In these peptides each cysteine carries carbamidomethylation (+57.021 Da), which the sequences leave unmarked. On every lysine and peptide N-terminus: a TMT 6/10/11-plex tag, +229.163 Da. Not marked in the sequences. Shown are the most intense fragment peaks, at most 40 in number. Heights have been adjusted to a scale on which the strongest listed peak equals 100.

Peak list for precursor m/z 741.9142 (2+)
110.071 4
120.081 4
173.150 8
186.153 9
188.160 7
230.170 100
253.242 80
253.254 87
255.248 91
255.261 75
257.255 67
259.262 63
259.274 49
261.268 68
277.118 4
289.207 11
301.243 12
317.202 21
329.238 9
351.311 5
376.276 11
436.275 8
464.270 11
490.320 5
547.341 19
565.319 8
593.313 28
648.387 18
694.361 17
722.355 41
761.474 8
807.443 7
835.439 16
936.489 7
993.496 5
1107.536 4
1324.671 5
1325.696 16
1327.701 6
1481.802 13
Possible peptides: {"SFEELTGNK": "99%"}
Modifications: only the fixed ones; Molecular formula: C60[13C]8H109N13[15N]2O21; Theoretical neutral mass: 1481.8132 Da; Mass error: +0.5 ppm; Bond coverage: 8 of 8; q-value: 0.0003; From protein: prostaglandin-endoperoxide synthase (MGAL_10B072841, A0A8B6H908); Neutral mass: 1481.814 Da
Labelled peaks: 230.170 is tag ion, 722.355 is b4, 593.313 is b3, 317.202 is b1, 547.341 is y3, 648.387 is y4, 694.361 is a4, 835.439 is b5, 289.207 is a1, 376.276 is y1, 464.270 is b2, 436.275 is a2, 565.319 is a3, 761.474 is y5, 936.489 is b6, 807.443 is a5, 490.320 is y2, 120.081 is imm F

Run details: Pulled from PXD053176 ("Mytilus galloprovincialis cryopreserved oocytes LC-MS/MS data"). The sample was obtained from Mytilus galloprovincialis. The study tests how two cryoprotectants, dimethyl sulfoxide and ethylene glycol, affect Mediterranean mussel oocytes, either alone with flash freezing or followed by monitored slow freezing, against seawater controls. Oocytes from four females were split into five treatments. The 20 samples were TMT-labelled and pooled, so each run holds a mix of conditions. Sample conditions: material: oocytes; multiplexed conditions: seawater control, DMSO 1.5 M, ethylene glycol 1.5 M, each cryoprotectant with flash freezing or monitored slow freezing; fraction: 4. The sample was digested using trypsin. The spectra were recorded on LTQ Orbitrap Elite.